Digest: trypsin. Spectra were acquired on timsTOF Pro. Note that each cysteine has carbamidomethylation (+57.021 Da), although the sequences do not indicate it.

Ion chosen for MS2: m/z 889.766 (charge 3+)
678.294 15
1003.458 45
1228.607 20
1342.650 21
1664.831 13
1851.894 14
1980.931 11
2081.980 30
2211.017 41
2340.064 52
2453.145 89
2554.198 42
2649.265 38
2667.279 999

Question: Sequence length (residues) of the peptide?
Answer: Peptide length = 22 residues.

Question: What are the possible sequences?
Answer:
1. ITLEETECHIVNPKPLDQCNTR (prob. 0.99)

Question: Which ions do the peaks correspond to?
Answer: 678.294: y5, 1003.458: y8, 1228.607: y10, 1342.650: y11, 1664.831: b14, 1851.894: y15, 1980.931: y16, 2081.980: y17, 2211.017: y18, 2340.064: y19, 2453.145: y20, 2554.198: y21, 2667.279: parent

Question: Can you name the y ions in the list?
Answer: y5, y8, y10, y11, y15, y16, y17, y18, y19, y20 and y21.

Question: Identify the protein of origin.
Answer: Zinc finger CCCH domain-containing protein 13-like (LOC113065217, A0A6P6M6S0, Carassius auratus), residues 81 to 102 (not unique: other genes encoding it, 8).

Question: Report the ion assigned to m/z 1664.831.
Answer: The peak at m/z 1664.831 belongs to b14, i.e. the first 14 residues (ITLEETECHIVNPK), charge 1+.

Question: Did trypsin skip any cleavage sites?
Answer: None were missed.